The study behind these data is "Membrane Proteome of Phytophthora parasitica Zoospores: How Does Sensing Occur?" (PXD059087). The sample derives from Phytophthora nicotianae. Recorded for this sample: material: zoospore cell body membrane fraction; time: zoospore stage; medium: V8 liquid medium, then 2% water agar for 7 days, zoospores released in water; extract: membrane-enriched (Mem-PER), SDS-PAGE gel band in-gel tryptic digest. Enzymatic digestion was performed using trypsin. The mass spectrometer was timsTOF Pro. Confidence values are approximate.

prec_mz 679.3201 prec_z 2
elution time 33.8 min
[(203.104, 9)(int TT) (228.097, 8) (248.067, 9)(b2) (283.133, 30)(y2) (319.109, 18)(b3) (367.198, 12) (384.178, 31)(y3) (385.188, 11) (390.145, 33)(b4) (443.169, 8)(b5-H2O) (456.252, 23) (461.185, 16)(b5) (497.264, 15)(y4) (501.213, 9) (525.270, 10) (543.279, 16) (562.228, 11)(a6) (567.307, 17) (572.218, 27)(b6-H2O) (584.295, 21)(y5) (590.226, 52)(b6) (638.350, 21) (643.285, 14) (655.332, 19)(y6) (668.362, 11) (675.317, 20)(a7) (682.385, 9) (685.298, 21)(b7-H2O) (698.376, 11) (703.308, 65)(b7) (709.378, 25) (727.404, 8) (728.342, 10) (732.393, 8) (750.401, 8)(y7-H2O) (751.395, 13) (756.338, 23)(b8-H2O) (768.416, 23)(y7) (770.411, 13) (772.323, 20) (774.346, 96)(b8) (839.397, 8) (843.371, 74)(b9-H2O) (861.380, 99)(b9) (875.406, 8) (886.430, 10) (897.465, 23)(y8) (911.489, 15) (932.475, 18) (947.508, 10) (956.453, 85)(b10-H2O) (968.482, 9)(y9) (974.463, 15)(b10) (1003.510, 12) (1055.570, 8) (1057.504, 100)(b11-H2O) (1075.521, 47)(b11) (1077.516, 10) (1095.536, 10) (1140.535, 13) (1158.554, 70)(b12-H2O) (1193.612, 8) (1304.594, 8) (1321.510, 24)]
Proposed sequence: SC(cam)AAAELASITTY [99%]
Modified residues: carbamidomethylation on C2 | Formula: C57H92N14O22S | Theoretical neutral mass: 1356.6231 Da | Precursor mass error: +1.9 ppm | Explained intensity: 71% | Backbone bonds with an ion: 10 of 12 | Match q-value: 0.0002 | Measured neutral mass: 1356.626 Da | Order not shown by the fragments: S1-C2, T12-Y13